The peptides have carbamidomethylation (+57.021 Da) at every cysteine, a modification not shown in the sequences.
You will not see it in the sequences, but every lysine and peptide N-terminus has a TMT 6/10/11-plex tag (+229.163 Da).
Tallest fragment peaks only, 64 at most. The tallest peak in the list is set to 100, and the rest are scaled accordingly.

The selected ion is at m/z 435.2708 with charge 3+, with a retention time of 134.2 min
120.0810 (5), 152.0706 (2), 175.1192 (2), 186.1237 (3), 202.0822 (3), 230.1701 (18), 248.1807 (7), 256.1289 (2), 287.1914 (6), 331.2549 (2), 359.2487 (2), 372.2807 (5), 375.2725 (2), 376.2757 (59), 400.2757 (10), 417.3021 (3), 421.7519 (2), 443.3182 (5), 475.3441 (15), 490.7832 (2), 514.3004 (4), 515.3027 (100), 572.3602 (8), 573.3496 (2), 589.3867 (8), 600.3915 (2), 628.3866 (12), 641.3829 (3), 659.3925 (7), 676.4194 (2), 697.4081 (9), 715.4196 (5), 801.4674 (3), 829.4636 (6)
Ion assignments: 376.2757 y1 +K, 475.3441 y2 +V, 589.3867 y3 +N, 676.4194 y4 +S, 287.1914 b1 +G, 400.2757 b2 +L, 515.3027 b3 +D, 628.3866 b4 +I, 715.4196 b5 +S, 829.4636 b6 +N, 359.2487 y1-17, 572.3602 y3-17, 659.3925 y4-17, 697.4081 b5-18, 372.2807 a2, 600.3915 a4, 801.4674 a6, 202.0822 int SN, 230.1701 intact tag
Top candidate: GLDISNVK - 99%
Molecular formula: C52[13C]8H104N12[15N]2O17
Matched intensity: 86%
Backbone bonds with an ion: 7 of 7
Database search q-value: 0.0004
Protein match: ATP-dependent RNA helicase DDX3X (DDX3X, O00571)
Order not fixed by the main ion series: none

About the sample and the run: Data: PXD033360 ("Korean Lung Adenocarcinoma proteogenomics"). Species: Homo sapiens. Sample details: material: lung tissue; clinical group: never-smoker lung adenocarcinoma without EGFR or ALK alteration; extract: tryptic peptides, high-pH reversed-phase fraction, global proteome; fraction: 8. The protease here was trypsin. Acquisition details: instrument Q Exactive, fragmentation HCD.